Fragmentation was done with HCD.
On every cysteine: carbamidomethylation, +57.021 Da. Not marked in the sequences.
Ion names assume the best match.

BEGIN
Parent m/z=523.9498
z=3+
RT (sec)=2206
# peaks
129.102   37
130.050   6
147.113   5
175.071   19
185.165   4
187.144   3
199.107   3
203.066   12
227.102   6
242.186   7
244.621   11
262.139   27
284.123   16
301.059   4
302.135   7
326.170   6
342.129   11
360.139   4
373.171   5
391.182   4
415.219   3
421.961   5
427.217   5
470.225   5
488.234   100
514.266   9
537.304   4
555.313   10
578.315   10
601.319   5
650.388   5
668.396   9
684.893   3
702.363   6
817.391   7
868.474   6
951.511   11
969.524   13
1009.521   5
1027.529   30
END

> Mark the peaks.
y1 +K (147.113), y2 +D (262.139), y3 +E (391.182), y4 +P (488.234), y4++ (244.621), y5 +I (601.319), y6 +T (702.363), y7 +D (817.391), y9 +PL (1027.529), y9++ (514.266), y10++ +K (578.315), b2 +DS (203.066), b3 +V (302.135), b4 +I (415.219), b8 (868.474), b9 +T (969.524), y1-H2O (129.102), y3-H2O (373.171), y4-H2O (470.225), y9-H2O (1009.521), b3-H2O (284.123), b9-H2O (951.511), a2 (175.071), PE-CO internal (199.107), PE internal (227.102), IK internal (242.186), PLD internal (326.170), PED internal (342.129), PLDT internal (427.217)

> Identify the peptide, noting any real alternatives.
DSVIKPLDTIPEDK (99%)

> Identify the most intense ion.
m/z 488.234 is assigned as y4, that is, the last 4 residues (PEDK), charge 1+.

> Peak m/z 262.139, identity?
mz=262.139; ion=y2; description=the last 2 residues (DK), charge 1+

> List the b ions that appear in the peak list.
b2, b3, b4, b8 and b9.